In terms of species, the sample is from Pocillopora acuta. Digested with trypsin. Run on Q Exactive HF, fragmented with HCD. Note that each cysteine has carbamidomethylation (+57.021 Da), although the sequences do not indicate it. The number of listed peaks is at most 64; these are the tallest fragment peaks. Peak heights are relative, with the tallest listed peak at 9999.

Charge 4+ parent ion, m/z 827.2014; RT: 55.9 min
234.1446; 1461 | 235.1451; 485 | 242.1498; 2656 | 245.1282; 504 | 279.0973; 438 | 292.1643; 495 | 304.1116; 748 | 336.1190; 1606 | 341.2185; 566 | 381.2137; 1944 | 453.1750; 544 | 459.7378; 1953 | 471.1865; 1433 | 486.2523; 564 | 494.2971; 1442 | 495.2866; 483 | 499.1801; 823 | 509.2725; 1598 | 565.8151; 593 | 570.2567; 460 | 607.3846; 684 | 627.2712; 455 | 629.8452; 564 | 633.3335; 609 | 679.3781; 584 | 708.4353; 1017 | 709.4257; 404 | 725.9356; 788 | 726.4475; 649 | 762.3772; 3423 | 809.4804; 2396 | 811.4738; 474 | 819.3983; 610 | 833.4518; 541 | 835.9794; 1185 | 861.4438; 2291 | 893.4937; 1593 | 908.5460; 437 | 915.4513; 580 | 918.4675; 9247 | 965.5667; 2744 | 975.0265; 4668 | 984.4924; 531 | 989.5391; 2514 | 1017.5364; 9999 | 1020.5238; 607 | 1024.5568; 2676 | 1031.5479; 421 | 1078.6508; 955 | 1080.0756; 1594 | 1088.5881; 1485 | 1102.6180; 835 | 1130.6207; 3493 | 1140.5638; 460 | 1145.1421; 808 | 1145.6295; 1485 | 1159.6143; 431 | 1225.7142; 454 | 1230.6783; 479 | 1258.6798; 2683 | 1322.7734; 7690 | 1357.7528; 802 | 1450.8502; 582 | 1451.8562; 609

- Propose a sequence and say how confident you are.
  * LRTDFEVGVLQVYDGYKPFLGVTTLLFSK [99%]

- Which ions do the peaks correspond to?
  234.1446: y2
242.1498: int. LQ
245.1282: int. PF
279.0973: int. YD
292.1643: int. YK
336.1190: int. YDG
341.2185: int. VLQ
381.2137: y3
459.7378: b8²⁺
494.2971: y4
499.1801: int. YDGY
509.2725: b9²⁺
565.8151: b10²⁺
607.3846: y5
629.8452: b11²⁺
633.3335: b5
679.3781: b12²⁺
708.4353: y6
725.9356: y13²⁺
762.3772: b6
809.4804: y7
833.4518: a7
835.9794: y15²⁺
861.4438: b7
893.4937: y16²⁺
908.5460: y8
918.4675: b8
965.5667: y9
975.0265: y17²⁺
989.5391: a9
1017.5364: b9
1024.5568: y18²⁺
1078.6508: y10
1080.0756: y19-NH3²⁺
1088.5881: y19²⁺
1130.6207: b10
1225.7142: y11
1230.6783: a11
1258.6798: b11
1322.7734: y12
1357.7528: b12